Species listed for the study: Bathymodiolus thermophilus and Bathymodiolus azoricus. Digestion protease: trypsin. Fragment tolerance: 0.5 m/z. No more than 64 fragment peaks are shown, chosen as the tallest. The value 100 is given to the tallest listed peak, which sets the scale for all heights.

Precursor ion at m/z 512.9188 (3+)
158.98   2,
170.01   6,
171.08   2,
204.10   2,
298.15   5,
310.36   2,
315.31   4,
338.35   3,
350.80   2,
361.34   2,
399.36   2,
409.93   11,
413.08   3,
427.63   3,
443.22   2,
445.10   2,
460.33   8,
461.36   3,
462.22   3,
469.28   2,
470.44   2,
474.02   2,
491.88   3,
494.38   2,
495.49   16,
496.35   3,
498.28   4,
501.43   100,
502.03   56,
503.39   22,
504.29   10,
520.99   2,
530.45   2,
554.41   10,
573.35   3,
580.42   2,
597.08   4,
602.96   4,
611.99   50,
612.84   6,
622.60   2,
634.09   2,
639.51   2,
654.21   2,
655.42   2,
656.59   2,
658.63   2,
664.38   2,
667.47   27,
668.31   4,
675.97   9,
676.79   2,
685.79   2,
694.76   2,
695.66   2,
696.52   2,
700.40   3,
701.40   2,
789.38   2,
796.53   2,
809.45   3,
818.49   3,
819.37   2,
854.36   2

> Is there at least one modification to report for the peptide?
No modifications to list.

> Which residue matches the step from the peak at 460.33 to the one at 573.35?
That is a gap of 113.02, so it matches leucine or isoleucine (L/I) (residue mass 113.08).

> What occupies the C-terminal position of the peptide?
K, lysine.

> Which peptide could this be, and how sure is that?
1. WQDYKDQIGQQK - 99%

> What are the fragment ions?
* 611.99 = y10(2+)
* 409.93 = b6-18(2+)
* 554.41 = y9(2+)
* 675.97 = y11(2+)
* 460.33 = y4
* 298.15 = b2-17
* 315.31 = b2
* 573.35 = y5
* 461.36 = y4 iso1

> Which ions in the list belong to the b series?
b2.

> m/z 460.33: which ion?
Identity of m/z 460.33: y4 - the last 4 residues (GQQK), charge 1+.

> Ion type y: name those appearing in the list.
y4, y5, y9, y10 and y11.